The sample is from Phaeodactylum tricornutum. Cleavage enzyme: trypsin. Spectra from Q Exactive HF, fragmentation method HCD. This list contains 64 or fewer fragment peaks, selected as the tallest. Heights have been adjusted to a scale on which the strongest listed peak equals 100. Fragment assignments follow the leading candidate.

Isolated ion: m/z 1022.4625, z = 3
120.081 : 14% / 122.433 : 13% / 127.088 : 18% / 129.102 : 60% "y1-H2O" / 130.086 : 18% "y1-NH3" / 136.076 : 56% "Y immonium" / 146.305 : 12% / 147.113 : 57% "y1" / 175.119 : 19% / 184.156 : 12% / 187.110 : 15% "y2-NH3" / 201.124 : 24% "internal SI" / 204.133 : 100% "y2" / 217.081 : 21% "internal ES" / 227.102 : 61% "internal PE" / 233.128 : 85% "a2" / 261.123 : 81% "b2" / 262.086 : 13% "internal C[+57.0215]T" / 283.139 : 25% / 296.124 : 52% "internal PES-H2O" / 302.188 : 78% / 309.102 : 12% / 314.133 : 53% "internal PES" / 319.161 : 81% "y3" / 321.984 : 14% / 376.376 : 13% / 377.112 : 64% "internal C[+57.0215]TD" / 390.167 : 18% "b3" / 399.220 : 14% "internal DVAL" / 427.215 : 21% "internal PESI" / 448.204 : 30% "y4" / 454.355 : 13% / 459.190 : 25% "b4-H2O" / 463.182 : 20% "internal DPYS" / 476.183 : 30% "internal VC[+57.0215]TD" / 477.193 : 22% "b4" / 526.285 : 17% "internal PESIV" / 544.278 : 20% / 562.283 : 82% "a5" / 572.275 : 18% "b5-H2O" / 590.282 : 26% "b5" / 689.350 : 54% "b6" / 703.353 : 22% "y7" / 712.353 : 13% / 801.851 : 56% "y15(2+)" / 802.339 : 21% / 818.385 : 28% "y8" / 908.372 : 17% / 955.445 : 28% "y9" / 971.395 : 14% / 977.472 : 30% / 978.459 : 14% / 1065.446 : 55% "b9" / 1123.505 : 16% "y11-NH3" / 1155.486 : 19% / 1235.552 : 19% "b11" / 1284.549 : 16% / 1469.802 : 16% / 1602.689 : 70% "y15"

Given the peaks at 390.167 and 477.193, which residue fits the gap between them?
The spacing of 87.026 matches serine (S), whose residue mass is 87.032.

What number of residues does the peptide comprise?
The peptide has 28 residues.

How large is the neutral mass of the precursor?
The neutral mass is 3064.366 Da, from (m/z − 1.00728) × 3.

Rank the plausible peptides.
1. YPESIVC[+57.0215]TDVALDPYSDQGHDGVVEN[+0.9840]GK, near certain, 98%

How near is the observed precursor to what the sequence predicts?
Theory gives m/z 1022.4609; the error is then +1.6 ppm.

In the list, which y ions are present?
y1, y2, y3, y4, y7, y8, y9 and y15.